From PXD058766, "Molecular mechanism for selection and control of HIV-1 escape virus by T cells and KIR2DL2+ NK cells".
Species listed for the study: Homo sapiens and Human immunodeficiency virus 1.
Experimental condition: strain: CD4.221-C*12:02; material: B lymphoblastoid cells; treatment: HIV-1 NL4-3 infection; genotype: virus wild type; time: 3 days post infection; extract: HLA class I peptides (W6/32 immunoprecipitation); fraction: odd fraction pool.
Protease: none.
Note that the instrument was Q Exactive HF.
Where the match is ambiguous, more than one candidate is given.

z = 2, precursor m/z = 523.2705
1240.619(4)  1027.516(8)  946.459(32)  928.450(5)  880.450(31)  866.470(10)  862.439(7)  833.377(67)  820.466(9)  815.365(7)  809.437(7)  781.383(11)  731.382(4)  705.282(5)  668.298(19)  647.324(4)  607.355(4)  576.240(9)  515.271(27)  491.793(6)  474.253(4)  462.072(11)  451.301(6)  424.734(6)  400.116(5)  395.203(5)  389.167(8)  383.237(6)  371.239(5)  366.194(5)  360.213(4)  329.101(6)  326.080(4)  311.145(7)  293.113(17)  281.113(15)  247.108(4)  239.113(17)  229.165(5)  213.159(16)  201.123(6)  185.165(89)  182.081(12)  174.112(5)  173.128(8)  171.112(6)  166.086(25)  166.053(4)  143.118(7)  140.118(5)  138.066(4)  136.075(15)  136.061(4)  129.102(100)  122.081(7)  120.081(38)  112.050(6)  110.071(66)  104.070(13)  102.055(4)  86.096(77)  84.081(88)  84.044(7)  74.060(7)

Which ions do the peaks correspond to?
166.09 -> y1 +F | 281.11 -> y2 +D | 576.24 -> y5 +HGT | 705.28 -> y6 +E | 833.38 -> y7 +K | 946.46 -> y8 +I | 213.16 -> b2 +VI | 607.36 -> b5 +KEH | 880.45 -> b8 +GTD | 815.37 -> y7-H2O | 928.45 -> y8-H2O | 862.44 -> b8-H2O | 185.17 -> a2 | 395.20 -> int. KEH | 74.06 -> imm(T) | 84.04 -> imm(E-H2O) | 84.08 -> imm(K-NH3) | 86.10 -> imm(L/I) | 102.06 -> imm(E) | 110.07 -> imm(H) | 120.08 -> imm(F)

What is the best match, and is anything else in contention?
VIKEHGTDF
P(correct): 99%
Alternative assignments: none

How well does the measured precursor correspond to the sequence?
The m/z calculates to 523.2693, so the error is +2.3 ppm.

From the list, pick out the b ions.
b2, b5 and b8.

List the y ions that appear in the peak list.
y1, y2, y5, y6, y7 and y8.